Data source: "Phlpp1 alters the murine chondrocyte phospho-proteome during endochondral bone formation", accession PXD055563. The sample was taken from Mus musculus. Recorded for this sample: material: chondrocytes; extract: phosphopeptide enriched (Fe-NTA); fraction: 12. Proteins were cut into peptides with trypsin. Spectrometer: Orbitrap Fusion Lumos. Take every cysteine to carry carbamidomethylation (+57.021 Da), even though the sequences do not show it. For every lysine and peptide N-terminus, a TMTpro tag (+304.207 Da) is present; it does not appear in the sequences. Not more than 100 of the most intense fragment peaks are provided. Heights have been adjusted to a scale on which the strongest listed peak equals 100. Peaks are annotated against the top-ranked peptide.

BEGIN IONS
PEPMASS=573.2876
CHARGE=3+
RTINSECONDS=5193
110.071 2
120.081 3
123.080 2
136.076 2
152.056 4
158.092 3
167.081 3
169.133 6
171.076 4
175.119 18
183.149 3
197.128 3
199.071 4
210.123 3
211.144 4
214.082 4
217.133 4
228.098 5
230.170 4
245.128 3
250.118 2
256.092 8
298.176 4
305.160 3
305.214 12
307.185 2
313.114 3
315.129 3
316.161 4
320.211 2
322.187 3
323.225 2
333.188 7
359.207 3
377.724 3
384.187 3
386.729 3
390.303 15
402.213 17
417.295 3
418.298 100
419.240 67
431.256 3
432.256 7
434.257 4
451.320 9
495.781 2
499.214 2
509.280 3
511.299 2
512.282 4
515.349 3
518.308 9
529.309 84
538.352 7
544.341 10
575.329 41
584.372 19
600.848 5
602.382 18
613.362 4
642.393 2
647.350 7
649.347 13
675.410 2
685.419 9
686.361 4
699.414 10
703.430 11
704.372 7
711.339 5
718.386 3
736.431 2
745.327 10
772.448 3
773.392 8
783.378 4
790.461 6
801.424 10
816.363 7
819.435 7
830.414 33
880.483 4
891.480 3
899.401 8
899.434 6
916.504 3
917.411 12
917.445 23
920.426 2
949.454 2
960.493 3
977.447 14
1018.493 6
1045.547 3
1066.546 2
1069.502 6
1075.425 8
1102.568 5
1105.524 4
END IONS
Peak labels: 175.119 [y1 +R], 322.187 [y2 +F], 419.240 [y3 +P], 210.123 [y3++], 518.308 [y4 +V], 575.329 [y5 +G], 704.372 [y6 +E], 418.298 [b1 +L], 515.349 [b2 +P], 602.382 [b3 +S], 703.430 [b4 +T], 790.461 [b5 +S], 158.092 [y1-NH3], 305.160 [y2-NH3], 402.213 [y3-NH3], 686.361 [y6-H2O], 773.392 [y7-H3PO4], 830.414 [y8-H3PO4], 917.445 [y9-H3PO4], 499.214 [y9-H2O++], 1018.493 [y10-H3PO4], 1105.524 [y11-H3PO4], 584.372 [b3-H2O], 685.419 [b4-H2O], 772.448 [b5-H2O], 916.504 [b7-H3PO4], 1045.547 [b8-H3PO4], 1102.568 [b9-H3PO4], 390.303 [a1], 169.133 [int. VP-CO], 197.128 [int. VP], 217.133 [int. PF-CO], 245.128 [int. PF], 120.081 [imm. F], 305.214 [whole tag]
Interpretation: LPSTSGS[+79.9663]EGVPFR - almost certain
PTMs: phosphorylation on S7; Monoisotopic mass: 1716.8409 Da; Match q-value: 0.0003; Source protein: Ephrin type-A receptor 2 (Epha2, Q03145); Taxon: Mus musculus